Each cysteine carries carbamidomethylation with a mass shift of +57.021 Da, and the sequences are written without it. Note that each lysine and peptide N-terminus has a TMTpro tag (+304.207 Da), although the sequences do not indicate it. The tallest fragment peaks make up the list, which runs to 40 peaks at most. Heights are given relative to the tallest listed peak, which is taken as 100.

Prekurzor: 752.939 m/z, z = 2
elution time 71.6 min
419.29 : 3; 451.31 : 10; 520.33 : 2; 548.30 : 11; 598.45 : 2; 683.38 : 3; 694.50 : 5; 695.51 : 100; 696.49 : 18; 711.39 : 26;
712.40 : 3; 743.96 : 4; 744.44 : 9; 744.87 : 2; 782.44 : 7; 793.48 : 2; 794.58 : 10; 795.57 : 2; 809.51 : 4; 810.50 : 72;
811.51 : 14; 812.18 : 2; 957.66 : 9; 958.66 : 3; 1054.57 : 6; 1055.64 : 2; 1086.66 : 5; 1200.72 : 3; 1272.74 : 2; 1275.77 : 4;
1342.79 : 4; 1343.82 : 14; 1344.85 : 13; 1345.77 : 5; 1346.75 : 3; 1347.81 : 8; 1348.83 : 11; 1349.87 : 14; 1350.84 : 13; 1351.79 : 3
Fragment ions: y1 451.31, y2 598.45, y3 695.51, y4 794.58, y5 957.66, y6 1086.66, b1 419.29, b2 548.30, b3 711.39, b4 810.50, b6 1054.57, b3-NH3 694.50, b4-NH3 793.48, a2 520.33, a3 683.38, a4 782.44, p-H2O++ 743.96, y3 iso1 696.49, b3 iso1 712.40, y4 iso1 795.57, b4 iso1 811.51, y5 iso1 958.66, b6 iso1 1055.64
First choice: NEYVPFK
Conf.: almost certain
Modifications: only the fixed ones
Elemental formula: C59[13C]14H111N11[15N]4O18
Calculated mass: 1503.8583 Da
Share of listed intensity explained: 74%
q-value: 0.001
Measured neutral mass: 1503.863 Da

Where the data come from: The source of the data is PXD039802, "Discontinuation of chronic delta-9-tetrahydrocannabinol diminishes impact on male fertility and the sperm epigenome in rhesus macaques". Organism: Macaca mulatta. The sample: run type: fraction series; material: seminal fluid; mixed conditions: pre-THC, moderate THC, heavy THC and post-discontinuation samples plus pooled reference. Proteins were subjected to digestion with trypsin. MS used: Orbitrap Fusion. Expect fragment mass errors of up to 0.5 m/z.